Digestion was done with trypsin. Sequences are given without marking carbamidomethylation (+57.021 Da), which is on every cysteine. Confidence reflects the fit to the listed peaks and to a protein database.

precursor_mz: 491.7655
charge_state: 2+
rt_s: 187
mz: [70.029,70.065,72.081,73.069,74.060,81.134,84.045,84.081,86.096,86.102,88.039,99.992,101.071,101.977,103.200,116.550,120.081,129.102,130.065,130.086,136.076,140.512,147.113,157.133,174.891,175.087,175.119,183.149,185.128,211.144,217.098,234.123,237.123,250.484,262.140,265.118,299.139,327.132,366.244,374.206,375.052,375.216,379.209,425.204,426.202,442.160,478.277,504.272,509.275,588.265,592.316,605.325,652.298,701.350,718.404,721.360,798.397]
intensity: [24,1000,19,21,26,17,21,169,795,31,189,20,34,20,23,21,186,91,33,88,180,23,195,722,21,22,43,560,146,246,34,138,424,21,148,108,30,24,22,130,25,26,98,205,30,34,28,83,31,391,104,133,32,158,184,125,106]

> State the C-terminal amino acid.
K (lysine).

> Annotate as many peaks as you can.
y1 +K at 147.113; y2 +D at 262.140; y3 +Y at 425.204; y4 +Y at 588.265; y5 +I at 701.350; y6 +P at 798.397; b2 +AL at 185.128; y1-H2O at 129.102; y1-NH3 at 130.086; a2 at 157.133; int(LP-CO) at 183.149; int(LP) at 211.144; int(YY-CO) at 299.139; int(YY) at 327.132; int(PIY) at 374.206; int(YYD) at 442.160; int(PIYYD) at 652.298; P immonium at 70.065; K-NH3 immonium at 84.081; L/I immonium at 86.096; D immonium at 88.039; Y immonium at 136.076

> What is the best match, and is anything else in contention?
ALPIYYDK
Probability correct: 99%

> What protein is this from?
Ketol-acid reductoisomerase (NADP(+)) (ilvC, A0ABD6HHC4, Helicobacter pylori), residues 2 to 9.